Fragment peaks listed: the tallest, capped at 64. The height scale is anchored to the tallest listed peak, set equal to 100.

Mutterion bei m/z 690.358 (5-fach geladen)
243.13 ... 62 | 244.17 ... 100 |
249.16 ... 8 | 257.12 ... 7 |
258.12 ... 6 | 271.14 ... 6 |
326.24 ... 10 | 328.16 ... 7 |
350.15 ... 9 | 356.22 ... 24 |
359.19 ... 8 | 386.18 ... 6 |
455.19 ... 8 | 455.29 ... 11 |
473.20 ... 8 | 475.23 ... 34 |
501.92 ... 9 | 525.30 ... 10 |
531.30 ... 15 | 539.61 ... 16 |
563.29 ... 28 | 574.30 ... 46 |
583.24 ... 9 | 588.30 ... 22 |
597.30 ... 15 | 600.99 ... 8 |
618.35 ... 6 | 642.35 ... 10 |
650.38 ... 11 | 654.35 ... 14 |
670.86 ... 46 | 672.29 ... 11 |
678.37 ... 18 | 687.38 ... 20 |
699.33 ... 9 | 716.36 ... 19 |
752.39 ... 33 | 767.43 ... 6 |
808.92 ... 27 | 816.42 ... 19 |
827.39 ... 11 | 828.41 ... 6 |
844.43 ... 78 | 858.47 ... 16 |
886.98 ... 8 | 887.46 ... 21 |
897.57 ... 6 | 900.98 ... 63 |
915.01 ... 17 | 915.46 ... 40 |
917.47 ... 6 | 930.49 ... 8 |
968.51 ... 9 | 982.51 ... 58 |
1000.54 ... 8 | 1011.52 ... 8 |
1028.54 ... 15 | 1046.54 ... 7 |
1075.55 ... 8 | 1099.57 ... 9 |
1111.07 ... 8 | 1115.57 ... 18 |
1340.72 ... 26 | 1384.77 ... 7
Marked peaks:
244.17 y2
359.19 y3
588.30 y5
716.36 y6
915.46 y8
1028.54 y9
1099.57 y10
642.35 b6
597.30 b11^2
501.92 b13^3
808.92 b14^2
539.61 b14^3
563.29 b15^3
900.98 b16^2
600.99 b16^3
982.51 b17^2
1075.55 b18^2
1111.07 b19^2
699.33 y6-NH3
827.39 y7-NH3
1011.52 y9-NH3
257.12 QQ internal
258.12 WA internal
271.14 AQA internal
328.16 AQQ internal
350.15 YW internal
386.18 WAQ internal
473.20 QTQD internal
Best match: KVGEIDNRGSHFYLALYWAQALAQQTQDPK, confident, 99%
PTMs: none
Formula: C156H235N43O46
Theoretical neutral mass: 3446.7371 Da
Cleavages seen: 16 of 29
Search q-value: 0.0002
Residues whose order the peaks leave open: K1-D6, N7-H11, F12-Y13, A23-Q24, T26-Q27, P29-K30
Probably mixed in: IEIVLYPKDLAEIVNADR (3+), giving b2 243.13, b3 356.22, b4 455.29, y4 475.23, y5 574.30, y6 687.38, y7 816.42, y8 887.46, y9 1000.54, y10 1115.57, y12 1340.72, b12 1384.77

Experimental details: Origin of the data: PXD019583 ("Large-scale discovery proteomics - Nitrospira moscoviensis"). The sample was obtained from Nitrospira moscoviensis. Experimental condition: strain: M-1; genome: NZ_CP011801.1; material: cells; medium: NOB mineral salts medium with nitrite; setting: membrane bioreactor, steady state; extract: membrane protein fraction (DDM solubilised). The proteins had been digested by trypsin. What were the spectra measured on? Q Exactive.